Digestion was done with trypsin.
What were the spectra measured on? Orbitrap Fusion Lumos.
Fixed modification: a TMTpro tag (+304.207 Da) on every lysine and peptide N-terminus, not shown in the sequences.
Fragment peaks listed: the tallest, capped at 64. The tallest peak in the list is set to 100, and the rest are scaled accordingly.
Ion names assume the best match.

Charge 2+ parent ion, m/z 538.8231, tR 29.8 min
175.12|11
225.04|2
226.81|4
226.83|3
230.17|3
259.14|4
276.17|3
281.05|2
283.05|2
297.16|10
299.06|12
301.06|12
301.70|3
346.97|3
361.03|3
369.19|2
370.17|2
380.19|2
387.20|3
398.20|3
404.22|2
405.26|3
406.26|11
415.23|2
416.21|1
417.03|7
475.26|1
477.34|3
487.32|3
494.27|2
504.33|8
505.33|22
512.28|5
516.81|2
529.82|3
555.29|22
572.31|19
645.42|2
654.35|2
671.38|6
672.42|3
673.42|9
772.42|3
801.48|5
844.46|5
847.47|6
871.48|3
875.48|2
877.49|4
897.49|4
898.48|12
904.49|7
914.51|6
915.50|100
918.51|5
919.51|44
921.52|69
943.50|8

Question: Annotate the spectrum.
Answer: y1 at 175.12 | y2 at 276.17 | y3 at 404.22 | y4 at 475.26 | y5 at 572.31 | y6 at 671.38 | b1 at 406.26 | b2 at 505.33 | b4 at 673.42 | b5 at 801.48 | y2-NH3 at 259.14 | y3-NH3 at 387.20 | y5-NH3 at 555.29 | y6-NH3 at 654.35 | b2-H2O at 487.32 | a2 at 477.34 | a4 at 645.42 | p-H2O++ at 529.82 | PAQ internal at 297.16 | PAQT internal at 398.20

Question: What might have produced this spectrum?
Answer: TVPAQTR
Certainty: 99%

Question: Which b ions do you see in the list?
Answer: b1, b2, b4 and b5.